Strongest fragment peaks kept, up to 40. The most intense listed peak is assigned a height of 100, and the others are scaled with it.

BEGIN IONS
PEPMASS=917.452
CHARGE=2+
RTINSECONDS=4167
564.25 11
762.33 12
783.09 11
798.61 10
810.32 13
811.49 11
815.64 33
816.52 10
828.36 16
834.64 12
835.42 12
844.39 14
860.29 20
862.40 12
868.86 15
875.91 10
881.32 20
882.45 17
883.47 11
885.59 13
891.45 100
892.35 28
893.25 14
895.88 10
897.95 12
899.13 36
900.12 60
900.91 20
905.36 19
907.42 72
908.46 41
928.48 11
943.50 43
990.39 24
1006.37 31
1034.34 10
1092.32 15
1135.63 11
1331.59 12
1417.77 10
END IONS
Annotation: 810.32 = y_6, 907.42 = y_7 +P, 1006.37 = y_8 +V, 1417.77 = y_12, 828.36 = b_8
Top hit: LMGDLGQIVPM(+15.99)NYNPR [55%] or LM(+15.99)GDLGQIVPMNYNPR [35%]
The peaks do not settle the modification site.
Neutral mass: 1832.889 Da

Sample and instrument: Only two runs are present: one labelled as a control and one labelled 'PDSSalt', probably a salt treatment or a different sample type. Proteins were digested with trypsin. Ion dissociation was performed by CID. Fragment tolerance: 0.5 m/z.